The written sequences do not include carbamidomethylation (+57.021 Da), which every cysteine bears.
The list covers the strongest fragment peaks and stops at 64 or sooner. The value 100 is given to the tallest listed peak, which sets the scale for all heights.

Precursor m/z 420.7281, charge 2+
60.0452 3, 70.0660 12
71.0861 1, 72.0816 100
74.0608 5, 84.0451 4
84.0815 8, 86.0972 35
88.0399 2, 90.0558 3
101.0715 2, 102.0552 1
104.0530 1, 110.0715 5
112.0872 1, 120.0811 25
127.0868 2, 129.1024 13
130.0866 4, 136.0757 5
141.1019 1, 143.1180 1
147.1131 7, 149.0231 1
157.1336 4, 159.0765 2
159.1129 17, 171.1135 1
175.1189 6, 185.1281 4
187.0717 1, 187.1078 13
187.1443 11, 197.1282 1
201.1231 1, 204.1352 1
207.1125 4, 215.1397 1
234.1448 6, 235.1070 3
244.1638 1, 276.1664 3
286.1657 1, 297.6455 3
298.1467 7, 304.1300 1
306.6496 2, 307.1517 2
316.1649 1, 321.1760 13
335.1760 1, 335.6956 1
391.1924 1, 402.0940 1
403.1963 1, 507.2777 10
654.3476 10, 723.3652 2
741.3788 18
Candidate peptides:
1. VSFSVSSK | 99%
Modified residues: none | Monoisotopic mass: 839.4389 Da | Error: +3.3 ppm | Matched intensity: 64% | Backbone bonds with an ion: 6 of 7 | Source protein: Lipoprotein (MXAN_7199, Q1CWB1) | Position in protein: 188-195
Peak labels:
- y1 +K, 147.1131
- y2 +S, 234.1448
- y3 +S, 321.1760
- y5 +SV, 507.2777
- y6 +F, 654.3476
- y7 +S, 741.3788
- b2 +VS, 187.1078
- y1-H2O, 129.1024
- y1-NH3, 130.0866
- y7-H2O, 723.3652
- b3-H2O, 316.1649
- b4-H2O, 403.1963
- a2, 159.1129
- int. SF-CO, 207.1125
- int. SF, 235.1070
- S immonium, 60.0452
- V immonium, 72.0816
- K-NH3 immonium, 84.0815
- F immonium, 120.0811

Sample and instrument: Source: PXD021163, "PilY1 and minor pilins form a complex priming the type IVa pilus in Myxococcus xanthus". The sample was taken from Myxococcus xanthus DK 1622. The study asks how PilY1 and four minor pilins contribute to type IVa pilus extension in Myxococcus xanthus. Label-free proteomics was used on whole-cell extracts of cells grown on CTT agar and on pull-downs of tagged PilY1.3 or PilW3 against tagged GFP controls, to find interaction partners within the pilus machine. The digesting enzyme was trypsin. Source instrument: Q Exactive.